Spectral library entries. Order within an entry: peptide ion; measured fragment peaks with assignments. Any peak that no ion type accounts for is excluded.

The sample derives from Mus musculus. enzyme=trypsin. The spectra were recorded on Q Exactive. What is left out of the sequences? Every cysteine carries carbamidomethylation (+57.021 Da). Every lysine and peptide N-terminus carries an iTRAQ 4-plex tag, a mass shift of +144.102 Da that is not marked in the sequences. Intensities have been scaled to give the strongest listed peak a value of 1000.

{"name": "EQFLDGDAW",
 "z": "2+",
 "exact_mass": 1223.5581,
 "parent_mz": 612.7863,
 "Mz": [101.071, 102.055, 120.081, 145.108, 159.091, 205.097, 274.152, 276.135, 402.210, 521.284, 549.279, 662.363, 777.392, 949.434, 1020.478],
 "abundance": [176, 243, 995, 603, 707, 883, 337, 178, 703, 374, 1000, 324, 444, 603, 147],
 "annotation": ["Q immonium", "E immonium", "F immonium", "whole tag", "W immonium", "y1", "b1", "y2", "b2", "a3", "b3", "b4", "b5", "b7", "b8"]}
Certainty: 99%